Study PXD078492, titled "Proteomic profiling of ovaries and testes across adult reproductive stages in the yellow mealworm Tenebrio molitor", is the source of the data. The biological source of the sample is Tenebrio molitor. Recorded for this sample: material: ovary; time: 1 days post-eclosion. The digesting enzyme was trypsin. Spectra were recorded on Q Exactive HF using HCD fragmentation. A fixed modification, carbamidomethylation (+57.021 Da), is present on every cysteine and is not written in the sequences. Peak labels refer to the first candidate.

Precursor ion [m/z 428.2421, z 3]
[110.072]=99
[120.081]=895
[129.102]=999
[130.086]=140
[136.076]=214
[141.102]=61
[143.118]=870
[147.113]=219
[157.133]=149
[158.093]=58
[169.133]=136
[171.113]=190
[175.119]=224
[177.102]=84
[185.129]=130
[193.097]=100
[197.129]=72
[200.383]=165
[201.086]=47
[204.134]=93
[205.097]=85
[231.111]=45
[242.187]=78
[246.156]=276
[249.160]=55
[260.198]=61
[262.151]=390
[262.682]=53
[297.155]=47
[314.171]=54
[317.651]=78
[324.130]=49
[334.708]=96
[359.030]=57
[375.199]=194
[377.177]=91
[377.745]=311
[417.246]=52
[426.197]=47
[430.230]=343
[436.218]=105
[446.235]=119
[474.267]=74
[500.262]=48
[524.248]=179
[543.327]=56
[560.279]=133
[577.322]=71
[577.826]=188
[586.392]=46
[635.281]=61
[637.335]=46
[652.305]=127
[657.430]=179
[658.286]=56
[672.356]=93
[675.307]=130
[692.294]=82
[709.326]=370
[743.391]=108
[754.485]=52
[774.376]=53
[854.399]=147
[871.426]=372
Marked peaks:
- 175.12: y1
- 246.16: y2
- 375.20: y3
- 446.24: y4
- 560.28: y5
- 675.31: y6
- 774.38: y7
- 871.43: y8
- 436.22: y8++
- 500.26: y9++
- 171.11: b2
- 158.09: y1-NH3
- 854.40: y8-NH3
- 143.12: a2
- 426.20: internal-PVDN
Peptide: GIIKPVDNAEAR 99%
Calculated mass: 1281.7041 Da
Mass error: +0.3 ppm
Share of listed intensity explained: 29%
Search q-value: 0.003
Precursor neutral mass: 1281.704 Da
Peptide ends: one end was not made by the enzyme
Residues whose order the peaks leave open: G1-I2